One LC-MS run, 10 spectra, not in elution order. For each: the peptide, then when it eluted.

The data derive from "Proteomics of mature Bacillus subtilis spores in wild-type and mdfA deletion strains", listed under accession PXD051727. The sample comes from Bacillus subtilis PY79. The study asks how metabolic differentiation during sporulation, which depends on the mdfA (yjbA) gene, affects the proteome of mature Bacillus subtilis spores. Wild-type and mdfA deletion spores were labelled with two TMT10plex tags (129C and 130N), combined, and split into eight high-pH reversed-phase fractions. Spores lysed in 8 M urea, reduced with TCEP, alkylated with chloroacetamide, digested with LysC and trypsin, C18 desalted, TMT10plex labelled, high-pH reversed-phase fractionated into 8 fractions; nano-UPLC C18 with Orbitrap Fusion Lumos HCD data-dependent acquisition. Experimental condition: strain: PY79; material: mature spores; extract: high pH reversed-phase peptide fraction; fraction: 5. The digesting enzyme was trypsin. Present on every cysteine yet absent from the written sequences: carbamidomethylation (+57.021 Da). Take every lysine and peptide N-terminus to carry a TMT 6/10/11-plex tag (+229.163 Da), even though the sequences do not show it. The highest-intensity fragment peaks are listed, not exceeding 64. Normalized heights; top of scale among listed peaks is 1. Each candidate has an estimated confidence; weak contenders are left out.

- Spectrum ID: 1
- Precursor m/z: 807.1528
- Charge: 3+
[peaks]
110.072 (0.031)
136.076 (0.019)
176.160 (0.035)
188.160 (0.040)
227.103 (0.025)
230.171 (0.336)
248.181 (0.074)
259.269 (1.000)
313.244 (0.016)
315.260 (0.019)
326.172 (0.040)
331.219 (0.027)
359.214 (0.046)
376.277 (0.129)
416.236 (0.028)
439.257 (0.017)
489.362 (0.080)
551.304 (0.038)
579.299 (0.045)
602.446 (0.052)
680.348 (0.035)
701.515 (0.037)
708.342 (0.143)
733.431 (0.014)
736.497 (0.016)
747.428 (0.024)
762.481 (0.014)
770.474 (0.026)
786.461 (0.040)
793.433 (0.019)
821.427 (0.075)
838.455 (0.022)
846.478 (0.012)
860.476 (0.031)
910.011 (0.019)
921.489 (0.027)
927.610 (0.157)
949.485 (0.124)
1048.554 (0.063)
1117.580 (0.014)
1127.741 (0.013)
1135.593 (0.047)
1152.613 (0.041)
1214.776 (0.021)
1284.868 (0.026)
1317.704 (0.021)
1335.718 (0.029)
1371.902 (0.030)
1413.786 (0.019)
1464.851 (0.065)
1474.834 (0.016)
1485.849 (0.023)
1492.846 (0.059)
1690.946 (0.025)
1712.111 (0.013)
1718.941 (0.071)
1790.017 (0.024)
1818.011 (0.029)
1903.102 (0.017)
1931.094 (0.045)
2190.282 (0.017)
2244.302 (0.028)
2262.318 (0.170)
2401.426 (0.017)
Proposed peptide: EGYELQVSKPEVIIK - firm
Ion assignments: 230.171 (tag ion), 927.610 (y6), 708.342 (b4), 376.277 (y1), 949.485 (b6), 489.362 (y2), 821.427 (b5), 1718.941 (b11), 1464.851 (a9), 1048.554 (b7), 1492.846 (b9), 602.446 (y3), 1135.593 (b8), 359.214 (b1), 1931.094 (b13), 579.299 (b3), 326.172 (internal-PEV), 551.304 (a3), 701.515 (y4), 680.348 (a4), 1371.902 (y8), 1818.011 (b12), 416.236 (b2), 331.219 (a1), 921.489 (a6), 1284.868 (y7), 1690.946 (a11), 1790.017 (a12), 136.076 (imm. Y), 793.433 (a5), 439.257 (internal-PEVI), 1903.102 (a13), 1474.834 (b9-H2O), 1117.580 (b8-H2O), 1712.111 (y11)
Elution time: 70.7 minutes

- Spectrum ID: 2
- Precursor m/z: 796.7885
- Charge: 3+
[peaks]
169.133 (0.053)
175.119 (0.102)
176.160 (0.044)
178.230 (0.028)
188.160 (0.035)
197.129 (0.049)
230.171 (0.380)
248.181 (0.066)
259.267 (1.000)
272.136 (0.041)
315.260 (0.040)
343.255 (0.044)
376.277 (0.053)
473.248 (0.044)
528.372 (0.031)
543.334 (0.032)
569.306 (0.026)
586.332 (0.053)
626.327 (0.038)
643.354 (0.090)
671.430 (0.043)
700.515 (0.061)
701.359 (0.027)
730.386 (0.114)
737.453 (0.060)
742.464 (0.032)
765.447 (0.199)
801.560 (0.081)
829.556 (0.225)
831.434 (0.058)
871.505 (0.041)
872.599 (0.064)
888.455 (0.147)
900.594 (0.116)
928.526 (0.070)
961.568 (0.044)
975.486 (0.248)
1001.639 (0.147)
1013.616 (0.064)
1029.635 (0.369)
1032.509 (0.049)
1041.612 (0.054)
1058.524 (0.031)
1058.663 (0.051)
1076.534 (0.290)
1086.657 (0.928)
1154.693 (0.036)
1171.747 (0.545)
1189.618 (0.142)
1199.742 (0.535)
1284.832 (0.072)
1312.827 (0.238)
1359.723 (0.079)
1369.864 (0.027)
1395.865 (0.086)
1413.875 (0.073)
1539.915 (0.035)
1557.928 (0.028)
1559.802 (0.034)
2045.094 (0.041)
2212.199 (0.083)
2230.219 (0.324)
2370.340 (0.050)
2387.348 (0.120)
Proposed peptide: LKEAEGLLTSGTSGPSINR - firm
Ion assignments: 1086.657 (b6), 1171.747 (a7), 1199.742 (b7), 230.171 (tag ion), 1029.635 (b5), 1076.534 (y11), 975.486 (y10), 1312.827 (b8), 829.556 (b3), 888.455 (y9), 1001.639 (a5), 1189.618 (y12), 900.594 (b4), 730.386 (y7), 175.119 (y1), 643.354 (y6), 1395.865 (b9-H2O), 801.560 (a3), 1359.723 (y14), 1413.875 (b9), 1284.832 (a8), 872.599 (a4), 700.515 (b2), 831.434 (y8), 586.332 (y5), 1058.663 (a6), 343.255 (b1), 272.136 (y2-NH3), 315.260 (a1), 626.327 (y6-NH3), 1539.915 (b11-H2O), 1559.802 (y16), 1058.524 (y11-H2O), 1557.928 (b11), 569.306 (y5-NH3)
Elution time: 65.7 minutes

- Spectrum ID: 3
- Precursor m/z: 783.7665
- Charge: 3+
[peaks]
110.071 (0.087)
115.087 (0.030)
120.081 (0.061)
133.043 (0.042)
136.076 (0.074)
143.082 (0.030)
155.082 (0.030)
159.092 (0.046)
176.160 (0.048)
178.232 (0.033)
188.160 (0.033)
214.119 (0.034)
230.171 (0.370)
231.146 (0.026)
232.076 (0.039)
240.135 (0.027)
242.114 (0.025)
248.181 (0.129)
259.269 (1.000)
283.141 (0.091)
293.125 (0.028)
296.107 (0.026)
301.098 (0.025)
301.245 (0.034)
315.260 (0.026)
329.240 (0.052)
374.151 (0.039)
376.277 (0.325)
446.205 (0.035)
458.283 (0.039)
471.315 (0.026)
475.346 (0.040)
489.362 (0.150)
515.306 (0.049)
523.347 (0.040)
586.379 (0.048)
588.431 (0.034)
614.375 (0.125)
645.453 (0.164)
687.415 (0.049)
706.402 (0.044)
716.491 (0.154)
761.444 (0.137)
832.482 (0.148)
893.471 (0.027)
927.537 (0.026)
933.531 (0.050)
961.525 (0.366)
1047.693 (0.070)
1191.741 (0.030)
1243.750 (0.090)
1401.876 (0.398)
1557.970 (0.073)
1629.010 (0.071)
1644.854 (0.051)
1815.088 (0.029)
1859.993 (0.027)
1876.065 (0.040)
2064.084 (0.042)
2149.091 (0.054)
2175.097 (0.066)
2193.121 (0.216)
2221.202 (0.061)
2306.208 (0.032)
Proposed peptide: VEGVFAEPGSCASIAGVLK - firm
Ion assignments: 230.171 (tag ion), 961.525 (b7), 376.277 (y1), 645.453 (y4), 716.491 (y5), 489.362 (y2), 832.482 (b6), 761.444 (b5), 614.375 (b4), 120.081 (imm. F), 329.240 (b1), 933.531 (a7), 515.306 (b3), 586.379 (a4), 133.043 (imm. C(cam)), 458.283 (b2), 301.245 (a1), 588.431 (y3), 242.114 (internal-PGS)
Elution time: 85.2 minutes

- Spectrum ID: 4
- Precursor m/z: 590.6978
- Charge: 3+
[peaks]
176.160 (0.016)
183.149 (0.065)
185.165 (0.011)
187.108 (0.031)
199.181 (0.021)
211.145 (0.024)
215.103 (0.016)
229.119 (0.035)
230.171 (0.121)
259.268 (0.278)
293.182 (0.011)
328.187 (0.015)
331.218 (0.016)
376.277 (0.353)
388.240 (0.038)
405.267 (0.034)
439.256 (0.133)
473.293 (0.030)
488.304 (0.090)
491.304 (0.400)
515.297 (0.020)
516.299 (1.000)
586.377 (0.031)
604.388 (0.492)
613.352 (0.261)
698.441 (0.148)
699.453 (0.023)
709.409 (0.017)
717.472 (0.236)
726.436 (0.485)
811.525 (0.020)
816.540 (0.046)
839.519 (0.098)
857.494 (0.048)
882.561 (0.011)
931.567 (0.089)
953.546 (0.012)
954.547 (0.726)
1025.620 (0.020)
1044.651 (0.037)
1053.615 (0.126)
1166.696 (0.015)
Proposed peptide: TGQPLIDVILDK - firm
Ion assignments: 516.299 (b3), 954.547 (b7), 604.388 (y3), 726.436 (b5), 491.304 (y2), 376.277 (y1), 613.352 (b4), 717.472 (y4), 698.441 (a5), 439.256 (internal-PLID), 1053.615 (b8), 230.171 (tag ion), 839.519 (b6), 488.304 (a3), 931.567 (y6), 183.149 (internal-PL-CO), 816.540 (y5), 388.240 (b2), 1044.651 (y7), 229.119 (internal-ID), 586.377 (y3-H2O), 187.108 (internal-DV-CO), 473.293 (y2-H2O), 211.145 (internal-PL), 811.525 (a6), 1025.620 (a8), 709.409 (b5-NH3), 331.218 (b1), 215.103 (internal-DV), 1166.696 (b9), 328.187 (internal-IDV)
Elution time: 97.6 minutes

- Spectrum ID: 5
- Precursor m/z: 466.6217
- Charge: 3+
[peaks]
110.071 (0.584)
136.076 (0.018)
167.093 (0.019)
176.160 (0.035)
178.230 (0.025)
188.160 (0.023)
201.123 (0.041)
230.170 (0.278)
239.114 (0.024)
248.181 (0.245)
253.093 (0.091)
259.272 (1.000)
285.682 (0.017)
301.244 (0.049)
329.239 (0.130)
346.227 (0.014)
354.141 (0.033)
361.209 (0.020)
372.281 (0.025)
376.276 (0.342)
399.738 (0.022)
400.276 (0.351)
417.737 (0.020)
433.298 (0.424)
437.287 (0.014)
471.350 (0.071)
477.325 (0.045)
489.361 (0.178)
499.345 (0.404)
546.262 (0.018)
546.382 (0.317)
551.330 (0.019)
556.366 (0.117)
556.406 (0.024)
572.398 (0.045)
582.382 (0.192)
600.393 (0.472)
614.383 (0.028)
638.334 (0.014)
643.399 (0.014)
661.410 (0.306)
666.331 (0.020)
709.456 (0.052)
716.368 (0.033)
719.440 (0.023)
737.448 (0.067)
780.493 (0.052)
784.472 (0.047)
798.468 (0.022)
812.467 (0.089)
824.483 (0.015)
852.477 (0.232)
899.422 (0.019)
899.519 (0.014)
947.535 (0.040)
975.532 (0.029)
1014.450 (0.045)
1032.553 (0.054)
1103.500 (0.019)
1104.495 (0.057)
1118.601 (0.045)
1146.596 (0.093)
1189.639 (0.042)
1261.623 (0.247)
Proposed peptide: VAVTHDLGK - firm
Ion assignments: 110.071 (imm. H), 600.393 (b4), 433.298 (y2), 499.345 (b3), 400.276 (b2), 376.276 (y1), 546.382 (y3), 661.410 (y4), 230.170 (tag ion), 852.477 (b6), 582.382 (b4-H2O), 329.239 (b1), 253.093 (internal-HD), 471.350 (a3), 737.448 (b5), 709.456 (a5), 301.244 (a1), 572.398 (a4), 201.123 (internal-VT), 354.141 (internal-THD), 372.281 (a2), 239.114 (internal-TH), 719.440 (b5-H2O), 399.738 (y5 2+), 798.468 (y5), 417.737 (b6-H2O 2+), 824.483 (a6), 643.399 (y4-H2O), 899.519 (y6)
Elution time: 39.6 minutes

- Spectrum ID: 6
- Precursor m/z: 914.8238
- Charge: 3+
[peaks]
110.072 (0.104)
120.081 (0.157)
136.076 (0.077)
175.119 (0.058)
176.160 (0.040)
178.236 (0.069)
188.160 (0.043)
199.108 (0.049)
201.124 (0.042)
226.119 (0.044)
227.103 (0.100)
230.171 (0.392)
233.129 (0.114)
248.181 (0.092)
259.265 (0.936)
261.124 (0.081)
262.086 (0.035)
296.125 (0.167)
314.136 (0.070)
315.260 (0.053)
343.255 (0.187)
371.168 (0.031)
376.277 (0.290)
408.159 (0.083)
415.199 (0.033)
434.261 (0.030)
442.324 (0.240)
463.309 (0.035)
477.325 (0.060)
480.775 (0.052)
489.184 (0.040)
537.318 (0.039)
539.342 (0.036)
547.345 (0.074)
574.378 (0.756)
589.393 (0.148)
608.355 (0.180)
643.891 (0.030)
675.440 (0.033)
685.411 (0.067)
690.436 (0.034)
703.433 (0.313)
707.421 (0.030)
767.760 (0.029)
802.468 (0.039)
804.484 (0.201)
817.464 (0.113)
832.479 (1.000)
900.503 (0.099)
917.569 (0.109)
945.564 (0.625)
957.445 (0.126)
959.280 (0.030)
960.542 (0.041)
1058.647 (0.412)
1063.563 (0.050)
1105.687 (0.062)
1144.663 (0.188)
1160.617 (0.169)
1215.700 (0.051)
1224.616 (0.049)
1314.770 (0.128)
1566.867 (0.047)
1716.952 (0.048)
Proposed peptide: LVFNEILPESFPYM[Oxidation]NEPTK - firm
Ion assignments: 832.479 (b5), 574.378 (y3), 945.564 (b6), 1058.647 (b7), 230.171 (tag ion), 703.433 (b4), 376.277 (y1), 442.324 (b2), 804.484 (a5), 343.255 (b1), 1160.617 (y8-CH4SO), 296.125 (internal-PES-H2O), 120.081 (imm. F), 589.393 (b3), 233.129 (internal-PY-CO), 817.464 (y5), 917.569 (a6), 227.103 (internal-PE), 900.503 (y6-CH4SO), 408.159 (internal-PYM[Oxidation]), 261.124 (internal-PY), 136.076 (imm. Y), 314.136 (internal-PES), 685.411 (y4-H2O), 477.325 (y2), 315.260 (a1), 1063.563 (y7-CH4SO), 1224.616 (y8), 199.108 (internal-PT), 262.086 (internal-M[Oxidation]N), 675.440 (a4)
Elution time: 100.4 minutes

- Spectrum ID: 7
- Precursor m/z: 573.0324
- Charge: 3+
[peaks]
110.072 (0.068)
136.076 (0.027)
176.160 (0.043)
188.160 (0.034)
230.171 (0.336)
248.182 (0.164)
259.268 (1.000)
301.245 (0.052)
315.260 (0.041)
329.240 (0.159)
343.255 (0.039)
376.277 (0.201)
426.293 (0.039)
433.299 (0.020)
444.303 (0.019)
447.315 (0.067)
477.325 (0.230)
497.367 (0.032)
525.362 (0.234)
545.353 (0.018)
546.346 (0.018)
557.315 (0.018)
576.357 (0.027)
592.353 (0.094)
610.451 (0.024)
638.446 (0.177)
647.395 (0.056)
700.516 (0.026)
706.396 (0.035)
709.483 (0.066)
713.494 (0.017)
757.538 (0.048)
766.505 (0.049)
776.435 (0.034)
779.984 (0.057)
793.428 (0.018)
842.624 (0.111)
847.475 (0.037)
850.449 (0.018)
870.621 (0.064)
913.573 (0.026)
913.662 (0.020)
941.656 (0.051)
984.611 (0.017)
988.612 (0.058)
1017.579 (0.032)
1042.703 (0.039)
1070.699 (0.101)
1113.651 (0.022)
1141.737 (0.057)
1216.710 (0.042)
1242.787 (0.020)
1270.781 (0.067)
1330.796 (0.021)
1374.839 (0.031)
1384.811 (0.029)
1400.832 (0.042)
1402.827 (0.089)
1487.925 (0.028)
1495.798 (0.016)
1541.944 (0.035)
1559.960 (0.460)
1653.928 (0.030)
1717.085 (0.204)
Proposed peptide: LKGLAEAEAK - firm
Ion assignments: 230.171 (tag ion), 1717.085 (parent), 376.277 (y1), 842.624 (a4), 1070.699 (b6), 1270.781 (b8), 447.315 (y2), 870.621 (b4), 1141.737 (b7), 647.395 (y4), 941.656 (b5), 757.538 (b3), 315.260 (a1), 1042.703 (a6), 343.255 (b1), 847.475 (y6), 776.435 (y5), 1017.579 (y8), 1374.839 (y9), 576.357 (y3), 700.516 (b2), 1242.787 (a8), 913.662 (a5)
Elution time: 49.4 minutes

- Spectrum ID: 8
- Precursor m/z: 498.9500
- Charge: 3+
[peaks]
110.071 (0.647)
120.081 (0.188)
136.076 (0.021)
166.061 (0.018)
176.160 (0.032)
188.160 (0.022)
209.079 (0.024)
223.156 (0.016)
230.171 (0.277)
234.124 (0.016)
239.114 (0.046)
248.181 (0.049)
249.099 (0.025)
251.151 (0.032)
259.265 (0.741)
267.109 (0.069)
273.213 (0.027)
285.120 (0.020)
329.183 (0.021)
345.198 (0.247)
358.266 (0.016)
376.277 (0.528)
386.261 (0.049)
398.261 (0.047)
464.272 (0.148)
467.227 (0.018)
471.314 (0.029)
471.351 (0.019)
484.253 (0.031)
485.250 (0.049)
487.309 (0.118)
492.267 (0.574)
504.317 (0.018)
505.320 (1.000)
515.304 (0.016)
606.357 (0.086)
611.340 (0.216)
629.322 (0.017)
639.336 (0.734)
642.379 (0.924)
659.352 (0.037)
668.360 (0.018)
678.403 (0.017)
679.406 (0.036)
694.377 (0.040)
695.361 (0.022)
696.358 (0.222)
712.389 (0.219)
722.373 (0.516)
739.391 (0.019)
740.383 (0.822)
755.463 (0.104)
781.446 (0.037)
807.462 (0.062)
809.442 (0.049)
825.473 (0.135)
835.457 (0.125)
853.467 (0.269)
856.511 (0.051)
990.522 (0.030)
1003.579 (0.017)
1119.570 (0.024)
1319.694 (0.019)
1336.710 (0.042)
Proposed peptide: DFFTLHEK - firm
Ion assignments: 505.320 (y2), 642.379 (y3), 740.383 (b4), 639.336 (b3), 110.071 (imm. H), 492.267 (b2), 376.277 (y1), 722.373 (b4-H2O), 230.171 (tag ion), 853.467 (b5), 345.198 (b1), 712.389 (a4), 611.340 (a3), 120.081 (imm. F), 464.272 (a2), 825.473 (a5), 835.457 (b5-H2O), 487.309 (y2-H2O), 755.463 (y4), 267.109 (internal-HE), 856.511 (y5), 239.114 (internal-HE-CO), 251.151 (internal-LH), 990.522 (b6), 249.099 (internal-HE-H2O), 1119.570 (b7), 1003.579 (y6), 358.266 (y1-H2O), 223.156 (internal-LH-CO)
Elution time: 57.6 minutes

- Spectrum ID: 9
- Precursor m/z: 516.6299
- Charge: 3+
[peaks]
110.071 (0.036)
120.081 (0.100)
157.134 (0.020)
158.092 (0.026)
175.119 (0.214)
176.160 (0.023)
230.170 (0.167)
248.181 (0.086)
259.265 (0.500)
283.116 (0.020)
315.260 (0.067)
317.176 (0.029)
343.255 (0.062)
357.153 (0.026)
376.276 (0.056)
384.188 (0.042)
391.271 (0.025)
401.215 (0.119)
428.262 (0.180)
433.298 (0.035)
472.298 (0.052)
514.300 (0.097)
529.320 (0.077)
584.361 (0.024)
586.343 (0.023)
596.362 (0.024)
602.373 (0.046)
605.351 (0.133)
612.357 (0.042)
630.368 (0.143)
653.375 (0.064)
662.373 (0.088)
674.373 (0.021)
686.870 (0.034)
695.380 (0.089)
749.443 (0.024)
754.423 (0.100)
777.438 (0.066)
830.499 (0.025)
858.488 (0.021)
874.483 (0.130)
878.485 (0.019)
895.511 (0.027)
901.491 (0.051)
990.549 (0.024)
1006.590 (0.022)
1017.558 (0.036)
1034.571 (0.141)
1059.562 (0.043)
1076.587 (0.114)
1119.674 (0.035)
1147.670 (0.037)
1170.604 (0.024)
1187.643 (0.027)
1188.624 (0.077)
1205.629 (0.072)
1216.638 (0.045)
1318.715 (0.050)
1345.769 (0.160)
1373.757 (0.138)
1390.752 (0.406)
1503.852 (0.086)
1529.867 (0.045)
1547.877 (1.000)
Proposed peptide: LEGTFTRLPER - firm
Ion assignments: 1547.877 (parent), 175.119 (y1), 230.170 (tag ion), 1345.769 (a10), 630.368 (b4), 1373.757 (b10), 401.215 (y3), 1076.587 (y9), 754.423 (y6-NH3), 120.081 (imm. F), 514.300 (y4), 529.320 (b3), 1205.629 (y10), 315.260 (a1), 777.438 (b5), 653.375 (y5-NH3), 343.255 (b1), 472.298 (b2), 901.491 (y7-NH3), 602.373 (a4), 1059.562 (y9-NH3), 384.188 (y3-NH3), 612.357 (b4-H2O), 1147.670 (b8), 1017.558 (b7-NH3), 1119.674 (a8), 158.092 (y1-NH3), 749.443 (a5), 878.485 (b6)
Elution time: 50.0 minutes

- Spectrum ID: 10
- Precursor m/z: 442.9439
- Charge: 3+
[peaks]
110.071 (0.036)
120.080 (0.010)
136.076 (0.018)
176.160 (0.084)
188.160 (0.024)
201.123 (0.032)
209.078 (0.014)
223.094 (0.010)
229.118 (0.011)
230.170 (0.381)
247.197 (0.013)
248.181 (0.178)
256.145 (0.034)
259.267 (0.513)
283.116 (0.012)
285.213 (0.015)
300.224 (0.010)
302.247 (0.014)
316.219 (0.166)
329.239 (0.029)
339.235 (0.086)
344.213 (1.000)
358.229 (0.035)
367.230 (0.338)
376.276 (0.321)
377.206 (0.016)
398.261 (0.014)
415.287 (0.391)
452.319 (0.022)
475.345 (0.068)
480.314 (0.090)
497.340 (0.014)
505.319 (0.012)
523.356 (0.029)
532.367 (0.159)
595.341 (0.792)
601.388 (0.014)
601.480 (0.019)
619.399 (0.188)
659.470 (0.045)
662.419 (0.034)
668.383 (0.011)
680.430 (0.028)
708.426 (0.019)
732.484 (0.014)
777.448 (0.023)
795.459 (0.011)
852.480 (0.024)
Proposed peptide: HLDISGVK - firm
Ion assignments: 595.341 (b3), 230.170 (tag ion), 367.230 (b1), 376.276 (y1), 619.399 (y4), 532.367 (y3), 480.314 (b2), 339.235 (a1), 475.345 (y2), 110.071 (imm. H), 358.229 (y5-NH3 2+), 201.123 (internal-IS), 680.430 (a4), 852.480 (b6), 777.448 (b5-H2O), 452.319 (a2), 708.426 (b4), 601.388 (y4-H2O), 732.484 (y5), 795.459 (b5), 229.118 (internal-LD)
Elution time: 44.2 minutes